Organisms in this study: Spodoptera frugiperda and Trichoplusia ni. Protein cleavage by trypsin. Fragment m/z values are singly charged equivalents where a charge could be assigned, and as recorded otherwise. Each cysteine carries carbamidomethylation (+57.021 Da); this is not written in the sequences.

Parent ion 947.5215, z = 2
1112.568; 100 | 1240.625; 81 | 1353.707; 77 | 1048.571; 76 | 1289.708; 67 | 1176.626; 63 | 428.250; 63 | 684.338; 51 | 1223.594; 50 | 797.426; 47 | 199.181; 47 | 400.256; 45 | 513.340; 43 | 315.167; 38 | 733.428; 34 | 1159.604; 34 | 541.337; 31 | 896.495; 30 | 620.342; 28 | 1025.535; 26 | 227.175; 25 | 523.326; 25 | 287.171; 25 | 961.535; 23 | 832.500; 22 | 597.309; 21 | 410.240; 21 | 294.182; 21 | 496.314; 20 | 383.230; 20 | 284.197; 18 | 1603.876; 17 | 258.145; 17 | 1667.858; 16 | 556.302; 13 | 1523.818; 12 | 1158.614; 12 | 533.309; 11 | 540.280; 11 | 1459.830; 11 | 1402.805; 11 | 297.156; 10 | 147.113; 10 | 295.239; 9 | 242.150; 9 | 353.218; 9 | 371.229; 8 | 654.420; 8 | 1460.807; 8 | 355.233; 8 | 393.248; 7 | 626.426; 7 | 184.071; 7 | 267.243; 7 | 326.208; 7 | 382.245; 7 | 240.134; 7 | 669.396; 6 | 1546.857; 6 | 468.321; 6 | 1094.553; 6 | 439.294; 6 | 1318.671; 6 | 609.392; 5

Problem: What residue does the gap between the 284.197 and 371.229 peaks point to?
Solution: The peaks are 87.032 apart, matching serine (S) with residue mass 87.032.

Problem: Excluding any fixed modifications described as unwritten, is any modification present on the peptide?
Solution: Yes. The peptide carries the following: oxidation on M15.

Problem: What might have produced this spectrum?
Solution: ILGSGLLQSEVLSGM(ox)VFK
Estimated probability: 99%

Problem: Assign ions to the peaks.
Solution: 147.113 -> y1 | 294.182 -> y2 | 393.248 -> y3 | 540.280 -> y4 | 597.309 -> y5 | 684.338 -> y6 | 797.426 -> y7 | 896.495 -> y8 | 1025.535 -> y9 | 1112.568 -> y10 | 1240.625 -> y11 | 1353.707 -> y12 | 1523.818 -> y14 | 1667.858 -> y16 | 227.175 -> b2 | 284.197 -> b3 | 371.229 -> b4 | 428.250 -> b5 | 541.337 -> b6 | 654.420 -> b7 | 533.309 -> y5-CH4SO | 620.342 -> y6-CH4SO | 733.428 -> y7-CH4SO | 961.535 -> y9-CH4SO | 1048.571 -> y10-CH4SO | 1094.553 -> y10-H2O | 1176.626 -> y11-CH4SO | 1223.594 -> y11-NH3 | 1289.708 -> y12-CH4SO | 1402.805 -> y13-CH4SO | 1546.857 -> y15-CH4SO | 1603.876 -> y16-CH4SO | 353.218 -> b4-H2O | 410.240 -> b5-H2O | 523.326 -> b6-H2O | 199.181 -> a2 | 400.256 -> a5 | 513.340 -> a6 | 626.426 -> a7 | 240.134 -> int(LGS-H2O) | 242.150 -> int(LQ) | 258.145 -> int(LGS) | 315.167 -> int(LGSG) | 355.233 -> int(LLQ)

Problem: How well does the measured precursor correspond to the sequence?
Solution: The mass error is +0.2 ppm, as the calculated m/z is 947.5213.

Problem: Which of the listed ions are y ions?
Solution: y1, y2, y3, y4, y5, y6, y7, y8, y9, y10, y11, y12, y14 and y16.

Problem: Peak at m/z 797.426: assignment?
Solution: The peak at m/z 797.426 is y7: the last 7 residues (LSGMVFK), charge 1+.